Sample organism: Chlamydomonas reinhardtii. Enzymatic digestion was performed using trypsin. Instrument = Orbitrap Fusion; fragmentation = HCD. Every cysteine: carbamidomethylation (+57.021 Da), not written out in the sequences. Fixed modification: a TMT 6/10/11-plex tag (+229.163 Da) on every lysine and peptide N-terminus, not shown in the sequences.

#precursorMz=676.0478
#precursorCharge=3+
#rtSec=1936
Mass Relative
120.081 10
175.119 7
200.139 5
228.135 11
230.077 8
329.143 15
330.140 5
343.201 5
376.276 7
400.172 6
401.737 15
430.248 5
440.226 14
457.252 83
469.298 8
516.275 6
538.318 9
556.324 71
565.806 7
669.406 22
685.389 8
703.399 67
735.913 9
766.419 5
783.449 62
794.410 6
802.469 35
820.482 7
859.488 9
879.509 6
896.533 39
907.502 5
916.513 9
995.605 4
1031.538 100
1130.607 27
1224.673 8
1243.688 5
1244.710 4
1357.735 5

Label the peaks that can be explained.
{"y1 +R": 175.119, "y4 +PGQ": 457.252, "y6 +IV": 669.406, "y7 +N": 783.449, "y8 +L": 896.533, "y9 +V": 995.605, "y12 +GGD": 1224.673, "y14(2+) +FV": 735.913, "b3 +PAA": 469.298, "b5 +SF": 703.399, "b6 +V": 802.469, "b7 +G": 859.488, "b8 +G": 916.513, "b9 +D": 1031.538, "b10 +V": 1130.607, "b11 +L": 1243.688, "b12 +N": 1357.735, "y4-NH3": 440.226, "y7-NH3": 766.419, "y8-NH3": 879.509, "b4-H2O": 538.318, "b5-H2O": 685.389, "LN-CO internal": 200.139, "LN internal": 228.135, "GGD internal": 230.077, "Imm-F": 120.081}

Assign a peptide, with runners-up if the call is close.
PAASFVGGDVLNIVPGQR
Confidence in the match: 99%